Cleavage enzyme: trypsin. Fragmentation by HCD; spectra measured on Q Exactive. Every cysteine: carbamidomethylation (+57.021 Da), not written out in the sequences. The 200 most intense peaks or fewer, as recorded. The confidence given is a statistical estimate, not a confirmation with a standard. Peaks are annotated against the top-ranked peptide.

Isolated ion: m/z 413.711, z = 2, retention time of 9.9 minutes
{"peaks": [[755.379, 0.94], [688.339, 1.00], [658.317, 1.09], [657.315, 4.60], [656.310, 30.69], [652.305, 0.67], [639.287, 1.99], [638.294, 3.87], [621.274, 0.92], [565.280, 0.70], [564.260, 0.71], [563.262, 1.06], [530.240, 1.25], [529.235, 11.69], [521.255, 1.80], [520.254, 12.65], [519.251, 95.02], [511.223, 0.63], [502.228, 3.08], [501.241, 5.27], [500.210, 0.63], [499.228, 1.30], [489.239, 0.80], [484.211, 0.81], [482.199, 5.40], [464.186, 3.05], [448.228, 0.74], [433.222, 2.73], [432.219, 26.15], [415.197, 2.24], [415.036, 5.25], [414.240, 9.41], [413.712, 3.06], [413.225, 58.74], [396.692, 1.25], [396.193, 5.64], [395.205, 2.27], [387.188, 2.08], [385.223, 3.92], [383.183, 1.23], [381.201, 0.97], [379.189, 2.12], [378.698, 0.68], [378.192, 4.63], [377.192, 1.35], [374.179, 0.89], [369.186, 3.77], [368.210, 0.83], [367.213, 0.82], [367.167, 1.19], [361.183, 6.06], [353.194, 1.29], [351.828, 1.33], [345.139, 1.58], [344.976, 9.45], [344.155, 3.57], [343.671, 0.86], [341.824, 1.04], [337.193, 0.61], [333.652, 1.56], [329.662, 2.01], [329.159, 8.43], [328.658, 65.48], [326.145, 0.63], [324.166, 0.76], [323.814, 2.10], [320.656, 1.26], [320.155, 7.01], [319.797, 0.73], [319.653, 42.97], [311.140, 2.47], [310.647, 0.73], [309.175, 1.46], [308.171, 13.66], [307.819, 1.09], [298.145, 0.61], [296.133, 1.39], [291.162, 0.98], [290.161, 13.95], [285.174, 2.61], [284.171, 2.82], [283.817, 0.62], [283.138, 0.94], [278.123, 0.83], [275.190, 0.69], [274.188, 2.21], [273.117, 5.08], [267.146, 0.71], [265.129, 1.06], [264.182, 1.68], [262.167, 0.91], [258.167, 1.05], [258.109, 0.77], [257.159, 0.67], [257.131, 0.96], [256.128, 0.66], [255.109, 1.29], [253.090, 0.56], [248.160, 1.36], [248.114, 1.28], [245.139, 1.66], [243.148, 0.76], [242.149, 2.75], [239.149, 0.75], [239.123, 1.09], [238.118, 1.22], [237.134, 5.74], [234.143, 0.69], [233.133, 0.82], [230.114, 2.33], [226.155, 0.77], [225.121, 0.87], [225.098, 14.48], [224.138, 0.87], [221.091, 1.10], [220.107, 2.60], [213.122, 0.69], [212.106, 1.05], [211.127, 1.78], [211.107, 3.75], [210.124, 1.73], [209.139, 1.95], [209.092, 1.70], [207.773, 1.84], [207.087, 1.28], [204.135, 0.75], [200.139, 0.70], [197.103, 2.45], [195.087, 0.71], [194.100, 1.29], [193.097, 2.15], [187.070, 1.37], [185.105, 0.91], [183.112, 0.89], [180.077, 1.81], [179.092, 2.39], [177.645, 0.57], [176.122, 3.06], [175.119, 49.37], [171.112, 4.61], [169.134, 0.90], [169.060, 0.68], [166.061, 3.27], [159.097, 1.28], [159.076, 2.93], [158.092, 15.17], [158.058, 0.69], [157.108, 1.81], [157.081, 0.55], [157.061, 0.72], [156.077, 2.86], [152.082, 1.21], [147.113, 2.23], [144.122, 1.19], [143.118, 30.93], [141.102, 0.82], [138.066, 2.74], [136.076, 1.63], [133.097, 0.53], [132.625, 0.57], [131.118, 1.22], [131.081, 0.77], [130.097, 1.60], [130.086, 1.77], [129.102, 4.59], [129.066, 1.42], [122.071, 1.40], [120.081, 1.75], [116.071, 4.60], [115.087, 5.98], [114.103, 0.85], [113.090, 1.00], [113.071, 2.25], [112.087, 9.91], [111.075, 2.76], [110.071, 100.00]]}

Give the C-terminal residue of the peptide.
R = arginine.

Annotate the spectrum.
110.071 [imm(H)]; 111.075 [imm(H) isotope]; 112.087 [imm(R-NH3)]; 113.090 [imm(R-NH3) isotope]; 131.081 [internal SA-CO]; 143.118 [a(2)]; 144.122 [a(2) isotope]; 157.108 [y(1)-H2O]; 158.092 [y(1)-NH3]; 159.076 [internal SA]; 159.097 [y(1)-NH3 isotope]; 171.112 [b(2)]; 175.119 [y(1)]; 176.122 [y(1) isotope]; 187.070 [internal AD]; 197.103 [internal HS-CO]; 207.087 [internal HS-H2O]; 209.139 [internal VH-CO]; 225.098 [internal HS]; 230.114 [internal SAA]; 237.134 [internal VH]; 258.109 [internal AAD]; 273.117 [y(2)-NH3]; 278.123 [internal HSA-H2O]; 290.161 [b(3)-H2O]; 291.162 [b(3)-H2O isotope]; 296.133 [internal HSA]; 308.171 [b(3)]; 309.175 [b(3) isotope]; 319.653 [y(6)-H2O^2+]; 320.155 [y(6)-H2O^2+ isotope]; 320.656 [y(6)-H2O^2+ 2nd isotope]; 324.166 [internal VHS]; 328.658 [y(6)^2+]; 329.159 [y(6)^2+ isotope]; 329.662 [y(6)^2+ 2nd isotope]; 344.155 [y(3)-NH3]; 345.139 [internal SAAD]; 361.183 [y(3)]; 369.186 [y(7)-H2O^2+]; 377.192 [b(4)-H2O]; 378.192 [y(7)^2+]; 395.205 [b(4)]; 413.712 [p^2+]; 432.219 [y(4)]; 433.222 [y(4) isotope]; 448.228 [b(5)-H2O]; 501.241 [y(5)-H2O]; 502.228 [y(5)-NH3]; 519.251 [y(5)]; 520.254 [y(5) isotope]; 521.255 [y(5) 2nd isotope]; 638.294 [y(6)-H2O]; 639.287 [y(6)-NH3]; 652.305 [b(7)]; 656.310 [y(6)]; 657.315 [y(6) isotope]; 658.317 [y(6) 2nd isotope]; 755.379 [y(7)]

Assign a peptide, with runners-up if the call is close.
* AVHSAADR: near certain, 99%

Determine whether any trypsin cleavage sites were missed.
Missed sites: 0.

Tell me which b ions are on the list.
b2, b3, b4 and b7.